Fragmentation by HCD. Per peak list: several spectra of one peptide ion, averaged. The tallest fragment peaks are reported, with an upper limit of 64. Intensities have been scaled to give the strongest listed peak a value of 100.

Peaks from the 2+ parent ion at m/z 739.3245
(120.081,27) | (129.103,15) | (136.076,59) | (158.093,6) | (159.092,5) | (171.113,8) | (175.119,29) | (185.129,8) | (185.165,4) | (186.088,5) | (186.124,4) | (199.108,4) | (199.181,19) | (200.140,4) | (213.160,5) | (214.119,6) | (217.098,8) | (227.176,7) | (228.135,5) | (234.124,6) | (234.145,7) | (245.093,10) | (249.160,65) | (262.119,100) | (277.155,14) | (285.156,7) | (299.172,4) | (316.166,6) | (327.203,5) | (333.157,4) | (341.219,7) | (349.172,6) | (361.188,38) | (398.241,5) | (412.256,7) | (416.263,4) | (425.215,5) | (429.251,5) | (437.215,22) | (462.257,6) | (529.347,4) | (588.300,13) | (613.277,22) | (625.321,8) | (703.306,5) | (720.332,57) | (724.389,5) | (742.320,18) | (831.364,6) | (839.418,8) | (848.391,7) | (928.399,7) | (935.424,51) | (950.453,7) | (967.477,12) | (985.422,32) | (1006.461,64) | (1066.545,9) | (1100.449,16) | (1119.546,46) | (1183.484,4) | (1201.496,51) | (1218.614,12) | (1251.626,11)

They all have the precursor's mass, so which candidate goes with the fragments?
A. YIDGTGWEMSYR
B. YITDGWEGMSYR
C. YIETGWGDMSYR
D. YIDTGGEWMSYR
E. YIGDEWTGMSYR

Option B.

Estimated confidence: 99%
Marked peaks: 136.08 -> immonium Y | 158.09 -> y1-NH3 | 159.09 -> immonium W | 175.12 -> y1 | 249.16 -> a2 | 277.16 -> b2 | 425.22 -> y3 | 613.28 -> y5 | 742.32 -> y6 | 928.40 -> y7 | 985.42 -> y8 | 1100.45 -> y9 | 1183.48 -> y10-H2O | 1201.50 -> y10